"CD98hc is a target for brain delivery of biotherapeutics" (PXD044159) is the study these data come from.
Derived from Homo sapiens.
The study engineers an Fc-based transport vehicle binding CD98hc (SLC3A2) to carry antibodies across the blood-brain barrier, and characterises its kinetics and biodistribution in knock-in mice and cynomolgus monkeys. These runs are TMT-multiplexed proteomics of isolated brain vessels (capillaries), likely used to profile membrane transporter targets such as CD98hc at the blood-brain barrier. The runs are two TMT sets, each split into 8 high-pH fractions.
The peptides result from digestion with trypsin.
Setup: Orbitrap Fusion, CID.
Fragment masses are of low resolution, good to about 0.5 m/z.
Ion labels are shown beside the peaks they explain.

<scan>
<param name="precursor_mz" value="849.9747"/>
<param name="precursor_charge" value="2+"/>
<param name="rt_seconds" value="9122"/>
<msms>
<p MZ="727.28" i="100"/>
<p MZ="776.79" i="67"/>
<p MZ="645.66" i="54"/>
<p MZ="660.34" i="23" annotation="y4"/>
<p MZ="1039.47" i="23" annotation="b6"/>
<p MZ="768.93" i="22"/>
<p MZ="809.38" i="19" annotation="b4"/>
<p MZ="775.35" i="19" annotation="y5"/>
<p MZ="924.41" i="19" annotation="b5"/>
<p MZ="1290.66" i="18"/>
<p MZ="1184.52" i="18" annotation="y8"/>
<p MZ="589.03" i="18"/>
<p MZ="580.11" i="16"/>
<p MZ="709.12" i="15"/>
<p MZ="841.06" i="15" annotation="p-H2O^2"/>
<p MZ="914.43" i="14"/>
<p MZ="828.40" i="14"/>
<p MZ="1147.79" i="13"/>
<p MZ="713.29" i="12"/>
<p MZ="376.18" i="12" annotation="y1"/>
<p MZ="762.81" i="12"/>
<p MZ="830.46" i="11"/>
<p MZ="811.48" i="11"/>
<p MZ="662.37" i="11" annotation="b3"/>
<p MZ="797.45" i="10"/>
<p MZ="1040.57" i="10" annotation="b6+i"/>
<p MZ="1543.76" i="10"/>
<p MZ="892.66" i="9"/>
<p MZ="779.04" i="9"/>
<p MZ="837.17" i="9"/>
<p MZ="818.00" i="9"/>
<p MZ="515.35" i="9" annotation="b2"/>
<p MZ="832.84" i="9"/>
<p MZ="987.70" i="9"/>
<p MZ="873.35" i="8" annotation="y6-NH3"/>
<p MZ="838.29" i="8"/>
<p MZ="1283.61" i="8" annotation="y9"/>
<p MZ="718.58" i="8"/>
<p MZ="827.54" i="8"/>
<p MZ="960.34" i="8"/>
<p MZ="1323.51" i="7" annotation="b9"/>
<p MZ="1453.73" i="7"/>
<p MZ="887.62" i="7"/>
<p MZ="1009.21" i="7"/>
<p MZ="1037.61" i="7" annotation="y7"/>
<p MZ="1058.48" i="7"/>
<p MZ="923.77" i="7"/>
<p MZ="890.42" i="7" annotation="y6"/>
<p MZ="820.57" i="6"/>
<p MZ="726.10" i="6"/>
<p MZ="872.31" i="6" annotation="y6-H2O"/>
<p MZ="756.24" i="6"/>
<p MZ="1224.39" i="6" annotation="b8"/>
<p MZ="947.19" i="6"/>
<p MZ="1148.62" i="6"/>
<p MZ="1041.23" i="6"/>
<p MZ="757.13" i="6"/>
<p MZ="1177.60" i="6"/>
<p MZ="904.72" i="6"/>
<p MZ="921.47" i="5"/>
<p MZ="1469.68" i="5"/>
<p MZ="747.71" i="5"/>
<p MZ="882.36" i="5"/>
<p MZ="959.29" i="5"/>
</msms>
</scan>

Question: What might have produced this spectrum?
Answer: (+229.16)-WVFFDDANVK(+229.16) (confidence 90%)

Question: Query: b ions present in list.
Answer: b2, b3, b4, b5, b6, b8 and b9.

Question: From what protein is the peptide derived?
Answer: Ubiquitin carboxyl-terminal hydrolase 53 (USP53, Q70EK8), residues 314 to 323.

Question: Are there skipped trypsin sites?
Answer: It has none.